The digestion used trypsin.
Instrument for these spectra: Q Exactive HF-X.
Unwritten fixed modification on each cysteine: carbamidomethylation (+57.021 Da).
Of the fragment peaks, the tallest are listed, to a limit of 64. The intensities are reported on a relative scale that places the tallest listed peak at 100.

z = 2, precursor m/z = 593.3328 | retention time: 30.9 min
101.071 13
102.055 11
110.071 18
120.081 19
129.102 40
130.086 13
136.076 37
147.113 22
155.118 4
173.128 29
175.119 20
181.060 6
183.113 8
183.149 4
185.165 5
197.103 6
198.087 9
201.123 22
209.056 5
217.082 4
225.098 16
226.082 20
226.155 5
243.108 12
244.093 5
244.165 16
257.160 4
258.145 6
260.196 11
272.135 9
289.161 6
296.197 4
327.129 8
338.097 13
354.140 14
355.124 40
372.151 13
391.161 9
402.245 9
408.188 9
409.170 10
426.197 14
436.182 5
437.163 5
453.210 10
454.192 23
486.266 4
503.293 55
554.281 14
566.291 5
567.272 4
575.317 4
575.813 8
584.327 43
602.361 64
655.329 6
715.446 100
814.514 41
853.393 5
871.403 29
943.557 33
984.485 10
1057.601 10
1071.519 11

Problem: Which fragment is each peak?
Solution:
175.119  y1 +R
289.161  y2 +N
402.245  y3 +I
503.293  y4 +T
602.361  y5 +V
715.446  y6 +L
814.514  y7 +V
943.557  y8 +E
1057.601  y9 +N
243.108  b2 +QN
372.151  b3 +E
272.135  y2-NH3
486.266  y4-NH3
225.098  b2-H2O
226.082  b2-NH3
354.140  b3-H2O
355.124  b3-NH3
453.210  b4-H2O
454.192  b4-NH3
566.291  b5-H2O
567.272  b5-NH3
101.071  a1
584.327  prec-H2O++
173.128  internal VT-CO
183.113  internal VT-H2O
201.123  internal VT
244.093  internal NE
102.055  immonium E

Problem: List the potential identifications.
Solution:
- QNEVLVTINR (prob. 99%)

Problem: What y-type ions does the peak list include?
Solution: y1, y2, y3, y4, y5, y6, y7, y8 and y9.

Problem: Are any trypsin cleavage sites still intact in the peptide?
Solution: Missed cleavages: none.